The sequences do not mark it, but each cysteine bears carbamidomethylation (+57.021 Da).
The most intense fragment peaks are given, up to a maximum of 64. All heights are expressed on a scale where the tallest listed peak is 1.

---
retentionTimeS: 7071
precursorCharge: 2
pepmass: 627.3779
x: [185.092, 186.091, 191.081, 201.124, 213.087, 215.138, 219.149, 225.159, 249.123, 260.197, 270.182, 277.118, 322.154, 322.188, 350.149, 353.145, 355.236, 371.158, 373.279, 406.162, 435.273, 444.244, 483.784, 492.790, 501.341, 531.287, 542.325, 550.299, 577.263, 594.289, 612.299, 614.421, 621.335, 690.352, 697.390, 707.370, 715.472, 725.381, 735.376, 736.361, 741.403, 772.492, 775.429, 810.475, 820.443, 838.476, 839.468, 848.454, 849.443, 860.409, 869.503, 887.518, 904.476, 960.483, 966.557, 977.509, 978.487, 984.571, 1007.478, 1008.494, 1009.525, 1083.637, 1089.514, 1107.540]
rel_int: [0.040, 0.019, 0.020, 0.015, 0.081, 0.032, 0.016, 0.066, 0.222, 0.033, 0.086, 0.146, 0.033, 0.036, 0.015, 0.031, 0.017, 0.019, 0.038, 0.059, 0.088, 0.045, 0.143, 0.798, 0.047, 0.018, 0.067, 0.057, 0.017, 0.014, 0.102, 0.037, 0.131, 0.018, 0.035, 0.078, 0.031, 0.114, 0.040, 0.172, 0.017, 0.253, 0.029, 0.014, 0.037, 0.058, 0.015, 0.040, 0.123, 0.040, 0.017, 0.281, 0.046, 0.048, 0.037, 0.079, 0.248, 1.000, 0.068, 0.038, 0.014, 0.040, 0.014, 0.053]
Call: GIVPDGTLQLLK, probability 99%
PTMs: none | Monoisotopic mass: 1252.7391 Da | Error: +1.7 ppm | Share of listed intensity explained: 56% | Bond coverage: 9 of 11 | From protein: S-phase kinase-associated protein 2 (SKP2, Q13309) | Precursor neutral mass: 1252.741 Da | Residues whose order the peaks leave open: G1-I2, L11-K12
Assigned peaks:
185.092: internal PD-CO
213.087: internal PD
215.138: internal TL
260.197: y2
270.182: b3
355.236: internal LQL
371.158: internal PDGT
373.279: y3
483.784: y9-H2O²⁺
492.790: y9²⁺
501.341: y4
542.325: y10²⁺
612.299: internal PDGTLQ
614.421: y5
715.472: y6
772.492: y7
869.503: y8-H2O
887.518: y8
966.557: y9-H2O
984.571: y9
1083.637: y10

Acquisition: Species of origin: Homo sapiens. The sample: run type: fraction series; material: cell lysate tryptic digest; method: 2D SCX-RP UHPLC-MS/MS, long gradients; fraction: SCX 20 mM salt step. Spectra were acquired by HCD fragmentation.